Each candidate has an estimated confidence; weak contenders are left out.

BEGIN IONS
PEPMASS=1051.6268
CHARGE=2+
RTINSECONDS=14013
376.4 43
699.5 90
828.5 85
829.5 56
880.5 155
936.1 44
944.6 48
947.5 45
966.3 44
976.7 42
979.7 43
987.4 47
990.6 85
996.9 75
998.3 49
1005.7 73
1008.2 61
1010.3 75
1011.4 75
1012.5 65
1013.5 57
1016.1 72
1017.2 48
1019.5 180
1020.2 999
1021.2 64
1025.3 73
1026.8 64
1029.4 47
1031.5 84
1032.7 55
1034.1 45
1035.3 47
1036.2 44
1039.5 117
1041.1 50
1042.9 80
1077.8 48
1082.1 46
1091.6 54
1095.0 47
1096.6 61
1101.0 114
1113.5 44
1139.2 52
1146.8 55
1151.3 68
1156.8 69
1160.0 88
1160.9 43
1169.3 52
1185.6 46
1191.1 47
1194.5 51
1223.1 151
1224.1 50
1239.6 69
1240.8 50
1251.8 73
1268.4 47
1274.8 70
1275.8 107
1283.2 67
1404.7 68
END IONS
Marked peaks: 699.5 y4 | 1160.0 b9 | 828.5 y5 | 1274.8 b10 | 829.5 y5 isotope | 947.5 b7 | 376.4 y1 | 1160.9 b9 isotope
Best hit: [TMT6plex]-GVSLTLM[Oxidation]LVDEPLLK[TMT6plex] (likely, 75%) or [TMT6plex]-LVEEQNAEK[TMT6plex]ARK[TMT6plex] (long shot, 10%) or another sequence or form (long shot, 15%)
Another sequence also explains some of the peaks.

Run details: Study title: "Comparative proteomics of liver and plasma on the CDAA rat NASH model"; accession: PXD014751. Sample origin: Rattus norvegicus. Sample conditions: strain: Han Wistar (RjHan:WI); time: 12 weeks on diet; diet: CDAA and CSAA animals mixed in one TMT plex. Digestion: trypsin. For these measurements the instrument was Orbitrap Fusion Lumos and fragmentation was done by CID. Fragment masses are of low resolution, good to about 0.5 m/z.